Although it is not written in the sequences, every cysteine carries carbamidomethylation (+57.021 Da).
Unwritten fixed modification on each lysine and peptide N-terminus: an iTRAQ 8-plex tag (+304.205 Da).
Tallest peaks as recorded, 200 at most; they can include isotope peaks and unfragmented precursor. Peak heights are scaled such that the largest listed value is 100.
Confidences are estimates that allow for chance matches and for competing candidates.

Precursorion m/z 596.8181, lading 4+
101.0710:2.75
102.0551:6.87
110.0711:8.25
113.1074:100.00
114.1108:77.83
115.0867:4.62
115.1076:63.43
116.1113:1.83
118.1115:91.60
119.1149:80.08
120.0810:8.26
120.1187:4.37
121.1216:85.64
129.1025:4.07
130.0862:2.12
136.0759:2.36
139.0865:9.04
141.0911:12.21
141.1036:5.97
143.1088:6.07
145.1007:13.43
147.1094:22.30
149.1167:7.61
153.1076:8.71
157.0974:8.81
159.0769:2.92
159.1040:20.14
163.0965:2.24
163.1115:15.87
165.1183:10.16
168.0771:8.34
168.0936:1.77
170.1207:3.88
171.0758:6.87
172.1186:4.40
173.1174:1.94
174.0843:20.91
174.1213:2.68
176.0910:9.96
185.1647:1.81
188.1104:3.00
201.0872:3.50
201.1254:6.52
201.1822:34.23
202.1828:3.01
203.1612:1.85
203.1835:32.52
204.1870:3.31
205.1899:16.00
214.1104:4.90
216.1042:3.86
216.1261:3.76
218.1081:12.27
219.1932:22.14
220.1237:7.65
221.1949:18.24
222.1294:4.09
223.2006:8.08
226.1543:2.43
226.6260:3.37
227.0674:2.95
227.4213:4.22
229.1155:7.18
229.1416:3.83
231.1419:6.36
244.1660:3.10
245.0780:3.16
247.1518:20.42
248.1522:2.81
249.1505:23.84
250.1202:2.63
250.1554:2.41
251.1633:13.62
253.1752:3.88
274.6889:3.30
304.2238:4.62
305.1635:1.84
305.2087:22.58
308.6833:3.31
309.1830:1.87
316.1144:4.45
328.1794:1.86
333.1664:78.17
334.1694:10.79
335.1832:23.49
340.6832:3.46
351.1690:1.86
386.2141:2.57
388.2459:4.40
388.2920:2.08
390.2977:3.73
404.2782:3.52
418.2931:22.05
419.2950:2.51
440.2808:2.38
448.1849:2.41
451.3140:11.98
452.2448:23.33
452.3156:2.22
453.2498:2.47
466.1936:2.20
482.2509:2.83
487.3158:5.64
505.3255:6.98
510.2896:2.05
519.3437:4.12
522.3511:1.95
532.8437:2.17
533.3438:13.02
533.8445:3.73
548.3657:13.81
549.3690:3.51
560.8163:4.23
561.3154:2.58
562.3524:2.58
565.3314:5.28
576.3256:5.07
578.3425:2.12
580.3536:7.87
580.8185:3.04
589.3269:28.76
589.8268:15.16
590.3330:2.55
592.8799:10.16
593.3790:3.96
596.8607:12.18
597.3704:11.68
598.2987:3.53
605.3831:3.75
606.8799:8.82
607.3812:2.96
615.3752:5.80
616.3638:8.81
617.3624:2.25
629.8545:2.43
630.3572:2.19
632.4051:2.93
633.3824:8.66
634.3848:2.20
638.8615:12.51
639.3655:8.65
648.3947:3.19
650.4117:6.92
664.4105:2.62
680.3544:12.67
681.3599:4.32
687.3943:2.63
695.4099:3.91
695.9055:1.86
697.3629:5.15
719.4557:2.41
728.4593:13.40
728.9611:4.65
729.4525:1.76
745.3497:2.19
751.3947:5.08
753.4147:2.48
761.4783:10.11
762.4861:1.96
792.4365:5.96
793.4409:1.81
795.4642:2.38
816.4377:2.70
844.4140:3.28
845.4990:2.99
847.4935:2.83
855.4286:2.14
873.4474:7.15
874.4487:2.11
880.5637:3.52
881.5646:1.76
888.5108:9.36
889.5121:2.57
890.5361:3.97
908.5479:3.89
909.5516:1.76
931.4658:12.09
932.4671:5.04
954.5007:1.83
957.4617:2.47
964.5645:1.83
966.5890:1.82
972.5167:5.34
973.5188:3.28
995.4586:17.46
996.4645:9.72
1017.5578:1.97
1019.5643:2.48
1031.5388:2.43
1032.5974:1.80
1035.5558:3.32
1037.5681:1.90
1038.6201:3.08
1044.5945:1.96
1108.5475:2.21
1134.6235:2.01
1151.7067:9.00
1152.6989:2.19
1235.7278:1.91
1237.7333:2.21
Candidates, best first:
* M[+15.9949]LDAEDIVGTARPDEK (good, 90%)
Mods: oxidation on M1; Formula: C87[13C]14H170N26[15N]2O35S; Monoisotopic mass: 2383.2514 Da; Bond coverage: 12 of 15; Neutral mass: 2383.243 Da
What each peak is: y1 451.3140, y2 580.3536, y4 792.4365, y6 1019.5643, y6²⁺ 510.2896, y7²⁺ 560.8163, y8²⁺ 589.3269, y9²⁺ 638.8615, y10²⁺ 695.4099, b1 452.2448, b2 565.3314, b3 680.3544, b4 751.3947, b6 995.4586, b7 1108.5475, y2-H2O 562.3524, y8-NH3²⁺ 580.8185, y9-H2O²⁺ 629.8545, b4-CH4SO 687.3943, b5-CH4SO 816.4377, b6-CH4SO 931.4658, E immonium 102.0551, reporter 113.1074, reporter 114.1108, reporter 115.1076, reporter 116.1113, reporter 118.1115, reporter 119.1149, reporter 120.1187, reporter 121.1216, y1 M+1 452.3156, b1 M+1 453.2498, y7²⁺ M+1 561.3154, y8²⁺ M+1 589.8268, y8²⁺ M+2 590.3330, y9-H2O²⁺ M+1 630.3572, y9²⁺ M+1 639.3655, b3 M+1 681.3599, y10²⁺ M+1 695.9055, y4 M+1 793.4409, b6-CH4SO M+1 932.4671, b6 M+1 996.4645

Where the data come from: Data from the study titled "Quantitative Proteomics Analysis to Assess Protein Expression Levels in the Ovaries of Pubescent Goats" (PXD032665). The analysed material came from Capra hircus. Conditions of this sample: strain: Anhui white goat; material: ovary; itraq mix: prepubertal and pubertal ovaries. Digestion was done with trypsin. Data acquired on Q Exactive HF.